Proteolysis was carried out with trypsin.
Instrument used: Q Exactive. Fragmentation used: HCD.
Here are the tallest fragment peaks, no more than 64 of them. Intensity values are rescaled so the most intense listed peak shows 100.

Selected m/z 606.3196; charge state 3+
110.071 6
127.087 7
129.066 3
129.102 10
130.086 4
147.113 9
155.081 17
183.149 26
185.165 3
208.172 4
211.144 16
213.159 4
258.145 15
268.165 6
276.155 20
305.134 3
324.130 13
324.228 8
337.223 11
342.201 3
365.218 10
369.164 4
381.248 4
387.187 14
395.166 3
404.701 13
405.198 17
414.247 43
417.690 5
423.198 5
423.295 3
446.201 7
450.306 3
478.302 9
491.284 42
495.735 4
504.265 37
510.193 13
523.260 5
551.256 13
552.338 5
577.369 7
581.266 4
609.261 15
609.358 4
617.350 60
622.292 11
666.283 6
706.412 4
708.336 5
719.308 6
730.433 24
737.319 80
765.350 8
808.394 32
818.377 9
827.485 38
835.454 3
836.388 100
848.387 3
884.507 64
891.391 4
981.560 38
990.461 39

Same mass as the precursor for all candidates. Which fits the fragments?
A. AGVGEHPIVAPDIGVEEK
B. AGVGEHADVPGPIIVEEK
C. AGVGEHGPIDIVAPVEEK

Option B. Matched b and y ions stand at 6 for A, 19 for B and 7 for C.

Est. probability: 99%
Peak assignments:
b9: 836.388
b8: 737.319
y8: 884.507
y5: 617.350
y7(2+): 414.247
y9(2+): 491.284
b11: 990.461
y9: 981.560
y7: 827.485
y4: 504.265
a9: 808.394
internal-PI-CO: 183.149
y6: 730.433
y2: 276.155
y3: 405.198
internal-PG: 155.081
internal-PI: 211.144
y2-H2O: 258.145
y3-H2O: 387.187
internal-GEH: 324.130
b6: 551.256
b7: 622.292
y1-H2O: 129.102
internal-PGPI: 365.218
y1: 147.113
internal-PGPII: 478.302
b9-H2O: 818.377
internal-PII: 324.228
internal-PG-CO: 127.087
internal-PGPIIV: 577.369
b8-H2O: 719.308
internal-GPI: 268.165
imm(H): 110.071
internal-PIIVE: 552.338
a6: 523.260
internal-VGEH: 423.198
internal-IV: 213.159
b8(2+): 369.164
b11(2+): 495.735
internal-GPII: 381.248
y1-NH3: 130.086
internal-IV-CO: 185.165
internal-GEHA: 395.166
internal-PIIV: 423.295
internal-IVE: 342.201
b2: 129.066